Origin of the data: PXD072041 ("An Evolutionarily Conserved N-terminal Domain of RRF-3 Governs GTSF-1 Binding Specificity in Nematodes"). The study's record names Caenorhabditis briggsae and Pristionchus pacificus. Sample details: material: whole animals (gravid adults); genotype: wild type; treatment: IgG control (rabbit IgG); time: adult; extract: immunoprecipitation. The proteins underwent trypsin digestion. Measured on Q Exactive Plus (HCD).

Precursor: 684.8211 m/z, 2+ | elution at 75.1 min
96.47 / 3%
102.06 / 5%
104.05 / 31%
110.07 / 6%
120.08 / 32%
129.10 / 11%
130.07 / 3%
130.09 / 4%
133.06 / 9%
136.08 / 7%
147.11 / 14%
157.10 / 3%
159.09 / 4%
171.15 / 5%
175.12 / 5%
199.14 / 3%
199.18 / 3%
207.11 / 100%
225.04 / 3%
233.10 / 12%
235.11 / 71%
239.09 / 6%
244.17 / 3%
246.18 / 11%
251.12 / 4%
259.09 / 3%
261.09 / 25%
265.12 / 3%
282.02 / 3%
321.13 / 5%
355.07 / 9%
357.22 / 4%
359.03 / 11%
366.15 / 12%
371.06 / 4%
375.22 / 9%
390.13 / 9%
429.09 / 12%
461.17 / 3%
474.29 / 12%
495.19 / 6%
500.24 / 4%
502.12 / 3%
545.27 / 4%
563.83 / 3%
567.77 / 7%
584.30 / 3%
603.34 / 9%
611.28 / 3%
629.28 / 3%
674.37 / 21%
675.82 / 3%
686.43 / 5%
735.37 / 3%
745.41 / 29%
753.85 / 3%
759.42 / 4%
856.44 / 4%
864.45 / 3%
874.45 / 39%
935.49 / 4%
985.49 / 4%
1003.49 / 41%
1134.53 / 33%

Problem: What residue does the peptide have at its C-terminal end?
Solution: Lysine, symbol K.

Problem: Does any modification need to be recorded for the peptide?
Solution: None.

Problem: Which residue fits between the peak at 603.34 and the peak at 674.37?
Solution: Between the peaks lies a gap of 71.03, matching alanine (A), for which the residue mass is 71.04.

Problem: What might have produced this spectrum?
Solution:
1. SFMEEAAEVEVK, probability 99%

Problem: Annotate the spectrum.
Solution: 102.06 (imm E) | 104.05 (imm M) | 120.08 (imm F) | 129.10 (y1-H2O) | 130.09 (y1-NH3) | 147.11 (y1) | 207.11 (a2) | 233.10 (int(ME-CO)) | 235.11 (b2) | 246.18 (y2) | 259.09 (int(EE)) | 261.09 (int(ME)) | 357.22 (y3-H2O) | 366.15 (b3) | 375.22 (y3) | 390.13 (int(MEE)) | 461.17 (int(MEEA)) | 474.29 (y4) | 495.19 (b4) | 567.77 (y10++) | 603.34 (y5) | 674.37 (y6) | 675.82 (p-H2O++) | 745.41 (y7) | 856.44 (y8-H2O) | 874.45 (y8) | 985.49 (y9-H2O) | 1003.49 (y9) | 1134.53 (y10)

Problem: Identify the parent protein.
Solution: Vab-10 (WBGene00097822, A0A2A6BT21, Pristionchus pacificus), residues 1340 to 1351.

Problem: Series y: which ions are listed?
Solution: y1, y2, y3, y4, y5, y6, y7, y8, y9 and y10.